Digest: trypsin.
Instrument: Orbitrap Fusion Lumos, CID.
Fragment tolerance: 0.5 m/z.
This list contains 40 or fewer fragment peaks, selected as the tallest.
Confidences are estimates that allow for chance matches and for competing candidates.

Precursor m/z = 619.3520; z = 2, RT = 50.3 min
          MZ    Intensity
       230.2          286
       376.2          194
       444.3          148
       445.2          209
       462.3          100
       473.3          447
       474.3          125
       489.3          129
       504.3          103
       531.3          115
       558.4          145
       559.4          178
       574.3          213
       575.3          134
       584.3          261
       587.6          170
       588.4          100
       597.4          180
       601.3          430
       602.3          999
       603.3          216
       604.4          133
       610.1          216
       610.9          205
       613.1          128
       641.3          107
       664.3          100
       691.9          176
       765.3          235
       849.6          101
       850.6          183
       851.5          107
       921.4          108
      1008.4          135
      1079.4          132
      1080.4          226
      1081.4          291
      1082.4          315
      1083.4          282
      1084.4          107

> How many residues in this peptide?
Its length is 7 residues.

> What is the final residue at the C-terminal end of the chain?
Lysine, written K.

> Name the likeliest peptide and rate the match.
1. (tmt)-SGVTC(cam)QK(tmt) [0.99]

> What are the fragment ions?
b3: 473.3
y4: 765.3
b4: 574.3
a3: 445.2
y1: 376.2
b3 M+1: 474.3
y6: 921.4
y2: 504.3
y3: 664.3

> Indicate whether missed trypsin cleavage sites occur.
There are none.

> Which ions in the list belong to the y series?
y1, y2, y3, y4 and y6.

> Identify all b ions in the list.
b3 and b4.